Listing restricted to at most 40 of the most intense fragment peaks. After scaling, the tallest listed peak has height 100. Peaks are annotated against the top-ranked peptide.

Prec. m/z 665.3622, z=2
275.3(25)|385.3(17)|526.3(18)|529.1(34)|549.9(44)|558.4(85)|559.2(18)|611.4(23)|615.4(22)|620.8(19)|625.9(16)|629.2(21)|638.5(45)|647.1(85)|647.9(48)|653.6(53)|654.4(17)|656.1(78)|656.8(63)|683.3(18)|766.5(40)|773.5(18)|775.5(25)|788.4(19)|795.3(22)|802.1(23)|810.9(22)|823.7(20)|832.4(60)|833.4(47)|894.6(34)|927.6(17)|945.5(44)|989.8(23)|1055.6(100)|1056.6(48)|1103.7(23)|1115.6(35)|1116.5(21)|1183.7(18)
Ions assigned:
  275.3 y2
  638.5 y5
  832.4 y7
  945.5 y8
  1115.6 y10
  558.4 y10(2+)
  385.3 b4
  1055.6 b10
  1183.7 b11
  927.6 y8-H2O
  775.5 y6 or b8-H2O
  656.1 precursor-H2O(2+)
  1056.6 b10+i
  1116.5 y10+i
Proposed sequence: TIGLIGHTFDQK (99%)
PTMs: none; Molecular formula: C60H96N16O18; Calculated monoisotopic mass: 1328.7089 Da; Share of listed intensity explained: 44%; Bond coverage: 6 of 11; Neutral mass: 1328.710 Da; Order not fixed by the main ion series: T1-I2, G3-L4, G6-H7, T8-D10

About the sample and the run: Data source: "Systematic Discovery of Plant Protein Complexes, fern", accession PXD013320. Material from Ceratopteris richardii was analysed. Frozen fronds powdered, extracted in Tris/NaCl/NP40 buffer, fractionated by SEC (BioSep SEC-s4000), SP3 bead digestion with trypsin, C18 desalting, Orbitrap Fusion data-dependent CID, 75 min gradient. The digest was prepared with trypsin. Acquisition instrument: Orbitrap Fusion. Expect fragment mass errors of up to 0.5 m/z.